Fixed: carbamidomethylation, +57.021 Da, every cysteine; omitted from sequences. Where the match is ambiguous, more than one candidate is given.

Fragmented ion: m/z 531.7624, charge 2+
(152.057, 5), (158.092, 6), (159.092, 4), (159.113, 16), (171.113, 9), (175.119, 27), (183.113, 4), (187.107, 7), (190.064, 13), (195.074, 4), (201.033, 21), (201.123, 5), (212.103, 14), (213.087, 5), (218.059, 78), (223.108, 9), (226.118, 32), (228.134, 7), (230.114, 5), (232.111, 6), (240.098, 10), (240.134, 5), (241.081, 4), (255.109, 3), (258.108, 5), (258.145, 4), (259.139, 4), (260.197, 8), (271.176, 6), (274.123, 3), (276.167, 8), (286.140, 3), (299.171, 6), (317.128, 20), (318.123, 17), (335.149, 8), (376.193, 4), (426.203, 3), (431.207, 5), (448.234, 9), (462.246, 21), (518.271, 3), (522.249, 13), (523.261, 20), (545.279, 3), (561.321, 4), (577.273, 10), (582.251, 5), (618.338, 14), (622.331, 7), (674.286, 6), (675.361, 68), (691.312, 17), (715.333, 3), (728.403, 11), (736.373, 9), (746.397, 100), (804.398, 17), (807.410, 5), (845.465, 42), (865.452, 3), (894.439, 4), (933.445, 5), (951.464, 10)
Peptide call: GCVAGGLICR - 0.99
Calculated monoisotopic mass: 1061.5110 Da
Explained intensity: 54%
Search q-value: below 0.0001
Stretches of unproven order: G1-C2
Annotated peaks: 158.092 (y1-NH3); 171.113 (int(VA)); 175.119 (y1); 190.064 (a2); 218.059 (b2); 228.134 (int(VAG)); 274.123 (int(IC)); 299.171 (int(AGGL)); 317.128 (b3); 318.123 (y2-NH3); 335.149 (y2); 431.207 (y3-NH3); 448.234 (y3); 561.321 (y4); 618.338 (y5); 675.361 (y6); 746.397 (y7); 845.465 (y8)
Looks chimeric with: QELNDWTR, 2+, precursor 531.25. Ions: 258.108 (b2); 276.167 (y2); 462.246 (y3); 577.273 (y4); 691.312 (y5); 804.398 (y6); 933.445 (y7)

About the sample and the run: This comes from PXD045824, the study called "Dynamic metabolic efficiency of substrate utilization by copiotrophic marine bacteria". Species in the dataset: Alteromonas macleodii and Ruegeria pomeroyi DSS-3. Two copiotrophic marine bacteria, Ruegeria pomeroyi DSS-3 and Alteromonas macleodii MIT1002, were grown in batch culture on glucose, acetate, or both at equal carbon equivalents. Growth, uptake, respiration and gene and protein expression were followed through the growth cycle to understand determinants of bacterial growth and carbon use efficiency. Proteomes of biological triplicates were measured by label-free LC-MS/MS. Sample conditions: strain: DSS-3; material: cells; medium: glucose + acetate. The proteins had been digested by trypsin. MS used: Orbitrap Fusion.